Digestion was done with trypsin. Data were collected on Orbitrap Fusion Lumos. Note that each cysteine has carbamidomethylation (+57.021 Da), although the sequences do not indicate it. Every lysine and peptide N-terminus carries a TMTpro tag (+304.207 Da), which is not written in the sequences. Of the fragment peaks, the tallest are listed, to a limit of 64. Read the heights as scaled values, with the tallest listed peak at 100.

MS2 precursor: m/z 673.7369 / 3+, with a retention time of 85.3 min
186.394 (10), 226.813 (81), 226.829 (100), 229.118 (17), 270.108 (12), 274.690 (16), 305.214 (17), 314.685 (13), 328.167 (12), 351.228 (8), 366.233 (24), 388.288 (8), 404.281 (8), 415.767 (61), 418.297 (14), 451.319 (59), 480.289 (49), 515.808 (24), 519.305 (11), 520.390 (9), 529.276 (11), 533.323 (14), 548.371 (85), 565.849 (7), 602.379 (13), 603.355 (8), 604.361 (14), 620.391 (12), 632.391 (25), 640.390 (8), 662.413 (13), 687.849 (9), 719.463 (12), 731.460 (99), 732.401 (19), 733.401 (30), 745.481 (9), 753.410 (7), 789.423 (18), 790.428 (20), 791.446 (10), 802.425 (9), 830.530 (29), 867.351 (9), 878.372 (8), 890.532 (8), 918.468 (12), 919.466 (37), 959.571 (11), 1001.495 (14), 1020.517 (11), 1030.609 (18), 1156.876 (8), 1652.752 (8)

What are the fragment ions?
274.690  y2++
305.214  whole tag
404.281  b1
451.319  y1
519.305  b2
548.371  y2
632.391  b3
662.413  y3
731.460  b4
830.530  b5
890.532  y5
959.571  b6
1030.609  b7

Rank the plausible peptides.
{"VDIVVEAVVENPK": 0.99}